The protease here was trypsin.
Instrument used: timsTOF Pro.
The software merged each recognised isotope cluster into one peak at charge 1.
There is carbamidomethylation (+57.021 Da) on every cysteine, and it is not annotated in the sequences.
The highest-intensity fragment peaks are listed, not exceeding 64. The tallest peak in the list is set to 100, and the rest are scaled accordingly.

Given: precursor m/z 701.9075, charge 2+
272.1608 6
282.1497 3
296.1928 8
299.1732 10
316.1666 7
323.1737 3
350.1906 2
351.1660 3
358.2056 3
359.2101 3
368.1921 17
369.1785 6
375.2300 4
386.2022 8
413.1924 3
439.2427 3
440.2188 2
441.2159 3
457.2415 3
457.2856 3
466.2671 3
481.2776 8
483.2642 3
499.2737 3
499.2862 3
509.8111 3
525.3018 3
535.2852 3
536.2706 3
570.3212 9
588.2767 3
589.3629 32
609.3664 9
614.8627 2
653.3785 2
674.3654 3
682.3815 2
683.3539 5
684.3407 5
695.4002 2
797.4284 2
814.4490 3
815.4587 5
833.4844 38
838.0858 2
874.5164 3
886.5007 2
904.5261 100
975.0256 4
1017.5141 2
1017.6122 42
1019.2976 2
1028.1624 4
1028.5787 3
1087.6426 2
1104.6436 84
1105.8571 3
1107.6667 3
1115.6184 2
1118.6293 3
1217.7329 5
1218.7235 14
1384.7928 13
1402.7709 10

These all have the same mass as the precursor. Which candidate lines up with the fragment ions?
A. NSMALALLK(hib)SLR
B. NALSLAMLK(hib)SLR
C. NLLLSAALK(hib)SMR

B - NALSLAMLK(hib)SLR. Number of matched b and y ions: 7 for A, 16 for B and 1 for C.

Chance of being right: 0.90
Marked peaks:
- 272.1608: internal ALS
- 282.1497: b3-NH3
- 299.1732: b3
- 316.1666: internal LAM
- 358.2056: y3-NH3
- 368.1921: b4-H2O
- 369.1785: b4-NH3
- 375.2300: y3
- 386.2022: b4
- 481.2776: b5-H2O
- 499.2862: b5
- 570.3212: b6
- 589.3629: y4
- 609.3664: y10²⁺
- 614.8627: b11²⁺
- 683.3539: b7-H2O
- 684.3407: b7-NH3
- 797.4284: b8-NH3
- 814.4490: b8
- 833.4844: y6
- 886.5007: y7-H2O
- 904.5261: y7
- 1017.6122: y8
- 1028.5787: b9
- 1104.6436: y9
- 1115.6184: b10
- 1217.7329: y10